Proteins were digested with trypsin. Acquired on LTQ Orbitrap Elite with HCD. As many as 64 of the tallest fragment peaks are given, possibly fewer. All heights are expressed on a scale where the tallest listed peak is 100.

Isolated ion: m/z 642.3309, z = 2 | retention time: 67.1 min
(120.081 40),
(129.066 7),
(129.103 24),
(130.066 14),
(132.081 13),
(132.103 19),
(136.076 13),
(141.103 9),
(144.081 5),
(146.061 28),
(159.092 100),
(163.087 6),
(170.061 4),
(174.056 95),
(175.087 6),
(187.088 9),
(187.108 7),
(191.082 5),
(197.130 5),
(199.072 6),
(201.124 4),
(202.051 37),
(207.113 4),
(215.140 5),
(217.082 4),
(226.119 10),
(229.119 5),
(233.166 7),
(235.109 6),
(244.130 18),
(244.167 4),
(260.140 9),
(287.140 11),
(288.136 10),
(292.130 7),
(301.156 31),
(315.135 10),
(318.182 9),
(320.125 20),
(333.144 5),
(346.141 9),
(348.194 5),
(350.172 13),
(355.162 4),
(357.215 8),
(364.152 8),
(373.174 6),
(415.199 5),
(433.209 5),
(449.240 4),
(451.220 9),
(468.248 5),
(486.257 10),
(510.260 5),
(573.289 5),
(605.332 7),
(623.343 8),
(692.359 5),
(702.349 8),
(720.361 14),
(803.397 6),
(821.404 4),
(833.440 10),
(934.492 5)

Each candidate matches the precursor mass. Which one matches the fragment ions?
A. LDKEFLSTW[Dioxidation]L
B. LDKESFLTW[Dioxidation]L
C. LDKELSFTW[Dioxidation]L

LDKESFLTW[Dioxidation]L (B).

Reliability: 90%
Ions assigned: 132.103 (y1+); 350.172 (y2+); 451.220 (y3+); 229.119 (b2+); 357.215 (b3+); 486.257 (b4+); 573.289 (b5+); 720.361 (b6+); 833.440 (b7+); 934.492 (b8+); 433.209 (y3-H2O+); 468.248 (b4-H2O+); 702.349 (b6-H2O+); 201.124 (a2+); 692.359 (a6+); 346.141 (internal-ESF-H2O); 348.194 (internal-SFL); 355.162 (internal-DKE-H2O); 364.152 (internal-ESF); 373.174 (internal-DKE); 449.240 (internal-SFLT); 120.081 (Imm-F); 159.092 (Imm-W)